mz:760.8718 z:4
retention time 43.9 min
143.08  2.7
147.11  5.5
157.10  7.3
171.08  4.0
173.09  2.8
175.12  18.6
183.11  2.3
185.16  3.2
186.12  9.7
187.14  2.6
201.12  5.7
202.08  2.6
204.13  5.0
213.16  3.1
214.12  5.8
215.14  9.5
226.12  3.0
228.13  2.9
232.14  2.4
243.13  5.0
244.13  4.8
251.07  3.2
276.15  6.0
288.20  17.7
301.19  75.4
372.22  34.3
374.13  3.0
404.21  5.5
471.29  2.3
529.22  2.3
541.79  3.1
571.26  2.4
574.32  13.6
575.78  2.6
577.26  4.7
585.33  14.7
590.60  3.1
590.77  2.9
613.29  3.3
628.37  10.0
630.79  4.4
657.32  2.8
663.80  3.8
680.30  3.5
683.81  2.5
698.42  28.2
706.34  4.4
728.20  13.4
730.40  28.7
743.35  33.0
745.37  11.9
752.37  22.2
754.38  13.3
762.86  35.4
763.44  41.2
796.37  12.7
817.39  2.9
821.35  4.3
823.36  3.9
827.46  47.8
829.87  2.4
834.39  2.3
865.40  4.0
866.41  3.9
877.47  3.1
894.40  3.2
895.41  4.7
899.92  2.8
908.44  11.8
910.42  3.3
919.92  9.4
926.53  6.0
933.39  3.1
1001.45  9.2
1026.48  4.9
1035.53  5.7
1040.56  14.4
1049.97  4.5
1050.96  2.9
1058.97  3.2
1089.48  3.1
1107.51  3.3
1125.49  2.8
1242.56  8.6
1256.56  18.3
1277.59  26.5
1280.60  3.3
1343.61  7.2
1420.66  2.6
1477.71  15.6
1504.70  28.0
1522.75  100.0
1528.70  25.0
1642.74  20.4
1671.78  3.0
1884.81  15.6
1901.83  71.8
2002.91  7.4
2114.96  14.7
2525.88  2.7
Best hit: KN[+0.9840]HKEEM[+15.9949]SQLTGQNSGDVNVEINVAPGK (prob. 75%) / KNHKEEM[+15.9949]SQ[+0.9840]LTGQNSGDVNVEINVAPGK (prob. 15%)
Source protein: Keratin, type I cytoskeletal 9 (KRT9, P35527)
Protein's organism: Homo sapiens
Precursor neutral mass: 3039.458 Da
Fragment annotation, assuming the first: 301.19 [y3]; 1901.83 [b17]; 827.46 [y8]; 372.22 [y4]; 698.42 [y7]; 1528.70 [b13]; 1642.74 [b14]; 1884.81 [b17-NH3]; 585.33 [y6]; 1040.56 [y10]; 186.12 [y2-H2O]; 1242.56 [b10]; 1343.61 [b11]; 926.53 [y9]; 147.11 [y1]; 204.13 [y2]; 244.13 [b2]; 577.26 [b15(3+)]; 865.40 [b15(2+)]; 663.80 [b11-NH3(2+)]; 1107.51 [b20(2+)]; 374.13 [int(NSGD)]; 226.12 [b2-H2O]; 471.29 [y5]

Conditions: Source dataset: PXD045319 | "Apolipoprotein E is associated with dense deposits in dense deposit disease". Sample origin: Homo sapiens. The sample: material: laser-microdissected glomeruli (FFPE kidney biopsy); clinical group: dense deposit disease. Digested with trypsin.